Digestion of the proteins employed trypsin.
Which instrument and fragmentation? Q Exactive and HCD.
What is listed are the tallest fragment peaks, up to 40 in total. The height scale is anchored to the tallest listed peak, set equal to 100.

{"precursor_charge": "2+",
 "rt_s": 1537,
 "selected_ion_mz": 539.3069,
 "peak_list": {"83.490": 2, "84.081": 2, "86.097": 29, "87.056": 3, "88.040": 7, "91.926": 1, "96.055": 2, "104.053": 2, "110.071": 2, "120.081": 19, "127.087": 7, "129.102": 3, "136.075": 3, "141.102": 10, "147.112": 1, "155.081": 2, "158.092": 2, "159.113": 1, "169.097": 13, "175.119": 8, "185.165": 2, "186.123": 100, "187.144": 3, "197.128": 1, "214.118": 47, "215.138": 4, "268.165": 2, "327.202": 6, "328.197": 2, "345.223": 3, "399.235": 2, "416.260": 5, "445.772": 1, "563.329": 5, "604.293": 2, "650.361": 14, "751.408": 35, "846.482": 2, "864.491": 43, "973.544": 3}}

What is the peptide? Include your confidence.
NVITSFAGLR - 99%

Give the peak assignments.
mz,ion
86.097,imm L/I
87.056,a1+
120.081,imm F
158.092,y1-NH3+
175.119,y1+
186.123,a2+
187.144,int(IT-CO)
197.128,int(IT-H2O)
214.118,b2+
215.138,int(IT)
327.202,b3+
328.197,y3-NH3+
345.223,y3+
399.235,y4-NH3+
416.260,y4+
563.329,y5+
650.361,y6+
751.408,y7+
846.482,y8-H2O+
864.491,y8+

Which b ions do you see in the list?
b2 and b3.

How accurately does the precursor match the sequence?
Calc. m/z 539.3062, error +1.3 ppm.

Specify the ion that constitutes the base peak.
The peak at m/z 186.123 comes from a2+, that is, the first 2 residues (NV), charge 1+, minus CO.

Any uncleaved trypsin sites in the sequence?
None present.